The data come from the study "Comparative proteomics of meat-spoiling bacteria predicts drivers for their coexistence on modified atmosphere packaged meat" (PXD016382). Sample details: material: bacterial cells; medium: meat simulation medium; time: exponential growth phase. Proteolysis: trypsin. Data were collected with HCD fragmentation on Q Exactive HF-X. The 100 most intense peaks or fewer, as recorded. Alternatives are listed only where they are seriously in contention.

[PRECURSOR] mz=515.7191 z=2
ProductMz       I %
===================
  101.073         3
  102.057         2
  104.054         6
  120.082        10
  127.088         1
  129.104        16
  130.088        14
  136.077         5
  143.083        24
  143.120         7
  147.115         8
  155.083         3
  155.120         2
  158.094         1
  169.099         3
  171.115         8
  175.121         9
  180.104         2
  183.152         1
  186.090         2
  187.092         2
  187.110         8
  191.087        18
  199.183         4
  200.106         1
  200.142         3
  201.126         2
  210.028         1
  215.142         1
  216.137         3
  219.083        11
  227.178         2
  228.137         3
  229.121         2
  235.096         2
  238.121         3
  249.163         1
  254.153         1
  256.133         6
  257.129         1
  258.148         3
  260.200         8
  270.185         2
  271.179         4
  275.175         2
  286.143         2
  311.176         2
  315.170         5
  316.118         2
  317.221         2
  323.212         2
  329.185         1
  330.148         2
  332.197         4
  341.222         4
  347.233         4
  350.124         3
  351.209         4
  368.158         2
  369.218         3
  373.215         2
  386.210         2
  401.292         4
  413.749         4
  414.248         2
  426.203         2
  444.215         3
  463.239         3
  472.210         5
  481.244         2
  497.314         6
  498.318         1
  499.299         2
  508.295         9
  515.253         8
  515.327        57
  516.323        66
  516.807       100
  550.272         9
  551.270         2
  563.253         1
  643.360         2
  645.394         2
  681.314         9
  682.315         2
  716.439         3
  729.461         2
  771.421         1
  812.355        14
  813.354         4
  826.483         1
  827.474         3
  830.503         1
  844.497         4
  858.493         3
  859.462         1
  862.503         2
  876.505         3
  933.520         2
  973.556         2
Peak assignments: 147.115 is y1; 275.175 is y2; 332.197 is y3; 463.239 is y4; 550.272 is y5; 681.314 is y6; 812.355 is y7; 219.083 is b2; 350.124 is b3; 129.104 is y1-H2O; 130.088 is y1-NH3; 258.148 is y2-NH3; 315.170 is y3-NH3; 191.087 is a2; 101.073 is imm. Q; 104.054 is imm. M; 551.270 is y5 isotope; 682.315 is y6 isotope; 813.354 is y7 isotope
Proposed peptide: SMMMSMGQK, high
Modifications: none; Molecular formula: C39H71N11O13S4; Precursor error: +11.7 ppm; Measured neutral mass: 1029.424 Da